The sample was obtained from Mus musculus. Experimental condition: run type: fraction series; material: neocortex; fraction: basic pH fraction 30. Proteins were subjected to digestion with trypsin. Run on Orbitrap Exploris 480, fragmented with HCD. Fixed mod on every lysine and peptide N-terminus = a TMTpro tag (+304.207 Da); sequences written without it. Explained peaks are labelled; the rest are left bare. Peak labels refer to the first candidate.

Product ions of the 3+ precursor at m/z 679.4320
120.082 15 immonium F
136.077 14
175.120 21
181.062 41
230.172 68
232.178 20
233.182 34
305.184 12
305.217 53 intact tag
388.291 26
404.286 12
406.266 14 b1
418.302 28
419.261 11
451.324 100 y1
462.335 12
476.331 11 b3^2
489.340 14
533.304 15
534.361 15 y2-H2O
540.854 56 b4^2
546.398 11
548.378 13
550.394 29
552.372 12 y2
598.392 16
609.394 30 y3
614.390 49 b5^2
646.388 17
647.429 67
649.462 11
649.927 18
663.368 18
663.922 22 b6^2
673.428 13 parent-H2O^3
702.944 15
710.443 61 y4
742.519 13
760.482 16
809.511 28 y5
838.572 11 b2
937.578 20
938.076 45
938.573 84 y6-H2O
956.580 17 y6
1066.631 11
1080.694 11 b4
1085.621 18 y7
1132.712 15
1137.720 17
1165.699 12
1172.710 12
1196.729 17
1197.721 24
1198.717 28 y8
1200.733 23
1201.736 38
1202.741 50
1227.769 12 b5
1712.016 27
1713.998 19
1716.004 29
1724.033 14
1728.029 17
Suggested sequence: TKIEFVTGTK
Probability: 0.99
PTMs: only the fixed ones | Elemental formula: C75[13C]21H161N15[15N]6O25 | Calculated mass: 2035.2499 Da | Mass error: +11.9 ppm | Intensity explained: 41% | Backbone bonds with an ion: 9 of 9 | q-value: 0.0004 | From protein: SAP30-binding protein (Sap30bp, Q02614) | Location: 219-228 | Protein's organism: Mus musculus | Neutral mass: 2035.274 Da | Stretches of unproven order: none